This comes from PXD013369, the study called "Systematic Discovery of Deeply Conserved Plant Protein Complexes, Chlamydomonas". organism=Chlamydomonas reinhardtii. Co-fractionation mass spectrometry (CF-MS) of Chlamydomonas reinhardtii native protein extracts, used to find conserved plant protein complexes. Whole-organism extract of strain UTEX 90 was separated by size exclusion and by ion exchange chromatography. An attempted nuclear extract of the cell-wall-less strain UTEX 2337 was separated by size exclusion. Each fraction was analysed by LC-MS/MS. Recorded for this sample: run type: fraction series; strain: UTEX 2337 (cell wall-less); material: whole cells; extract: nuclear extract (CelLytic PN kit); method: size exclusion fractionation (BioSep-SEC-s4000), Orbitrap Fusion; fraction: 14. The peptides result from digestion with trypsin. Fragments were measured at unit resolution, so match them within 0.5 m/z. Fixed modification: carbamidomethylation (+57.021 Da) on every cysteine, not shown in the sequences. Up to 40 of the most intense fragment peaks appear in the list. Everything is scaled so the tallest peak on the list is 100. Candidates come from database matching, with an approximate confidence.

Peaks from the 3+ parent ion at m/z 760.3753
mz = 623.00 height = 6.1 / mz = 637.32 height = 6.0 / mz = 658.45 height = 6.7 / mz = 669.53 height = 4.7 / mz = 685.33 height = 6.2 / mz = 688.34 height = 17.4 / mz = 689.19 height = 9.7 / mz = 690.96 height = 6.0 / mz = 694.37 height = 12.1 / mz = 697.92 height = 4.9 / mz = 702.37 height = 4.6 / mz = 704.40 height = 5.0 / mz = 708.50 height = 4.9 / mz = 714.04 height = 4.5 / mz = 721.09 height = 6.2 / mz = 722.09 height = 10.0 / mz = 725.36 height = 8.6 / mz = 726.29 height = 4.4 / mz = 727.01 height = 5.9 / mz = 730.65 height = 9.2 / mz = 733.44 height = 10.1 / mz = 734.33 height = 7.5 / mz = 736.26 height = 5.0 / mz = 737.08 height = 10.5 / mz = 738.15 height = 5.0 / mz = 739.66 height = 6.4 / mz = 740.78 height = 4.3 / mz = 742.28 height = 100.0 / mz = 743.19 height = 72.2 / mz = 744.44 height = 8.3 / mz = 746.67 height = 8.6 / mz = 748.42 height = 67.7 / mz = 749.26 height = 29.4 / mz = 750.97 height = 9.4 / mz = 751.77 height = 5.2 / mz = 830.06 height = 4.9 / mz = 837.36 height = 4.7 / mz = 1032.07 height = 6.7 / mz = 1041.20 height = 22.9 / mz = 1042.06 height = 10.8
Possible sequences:
  VVPLFETLEDLDAAEDVM[+15.9949]TR: 90%
Formula: C99H159N23O36S
Matched intensity: 23%
Backbone bonds with an ion: 5 of 19
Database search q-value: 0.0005
Order not fixed by the main ion series: P3-E6, T7-L8, E9-A13, A14-E15, D16-R20
Peak annotations: 748.42 [b14-H2O++ or y6-H2O], 1041.20 [y18++], 722.09 [b13++], 685.33 [b6], 690.96 [y12++], 637.32 [y5], 837.36 [y7]